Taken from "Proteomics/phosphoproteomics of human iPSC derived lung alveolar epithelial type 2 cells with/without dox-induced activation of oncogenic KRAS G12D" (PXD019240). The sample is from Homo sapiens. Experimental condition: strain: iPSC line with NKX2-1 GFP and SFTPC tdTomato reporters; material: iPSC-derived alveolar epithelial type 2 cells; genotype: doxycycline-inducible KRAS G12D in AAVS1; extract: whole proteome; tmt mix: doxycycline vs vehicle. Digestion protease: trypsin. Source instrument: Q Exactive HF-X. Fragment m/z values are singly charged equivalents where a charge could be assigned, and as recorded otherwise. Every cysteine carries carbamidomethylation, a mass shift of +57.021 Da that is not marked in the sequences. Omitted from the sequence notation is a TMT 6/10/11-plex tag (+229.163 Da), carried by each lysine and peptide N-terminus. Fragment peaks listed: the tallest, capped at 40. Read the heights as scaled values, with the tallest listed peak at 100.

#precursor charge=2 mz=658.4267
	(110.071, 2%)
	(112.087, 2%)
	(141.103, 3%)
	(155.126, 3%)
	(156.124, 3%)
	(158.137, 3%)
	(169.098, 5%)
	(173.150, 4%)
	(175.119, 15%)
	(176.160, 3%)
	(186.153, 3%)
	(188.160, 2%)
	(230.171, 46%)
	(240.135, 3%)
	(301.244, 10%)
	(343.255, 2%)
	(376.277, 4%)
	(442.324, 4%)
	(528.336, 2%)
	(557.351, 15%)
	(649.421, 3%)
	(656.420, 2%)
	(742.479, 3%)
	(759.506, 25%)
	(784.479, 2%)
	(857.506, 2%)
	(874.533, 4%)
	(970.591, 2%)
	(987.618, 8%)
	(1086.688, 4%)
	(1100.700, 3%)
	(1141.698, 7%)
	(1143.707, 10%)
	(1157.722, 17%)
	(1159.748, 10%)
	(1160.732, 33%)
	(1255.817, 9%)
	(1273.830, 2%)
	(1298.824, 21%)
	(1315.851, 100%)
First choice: VLDVQKR 99%
Formula: C53[13C]8H108N14[15N]2O15
Theoretical neutral mass: 1314.8389 Da
Error: -0.1 ppm
Explained intensity: 61%
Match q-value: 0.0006
Residues whose order the peaks leave open: none
Interpreted peaks: 1315.85 = precursor; 230.17 = tag ion; 759.51 = y4; 175.12 = y1; 557.35 = b3; 301.24 = a1; 987.62 = y6; 874.53 = y5; 442.32 = b2; 742.48 = y4-NH3; 649.42 = precursor-H2O 2+; 656.42 = b4; 784.48 = b5; 970.59 = y6-NH3; 112.09 = imm. R-NH3; 857.51 = y5-NH3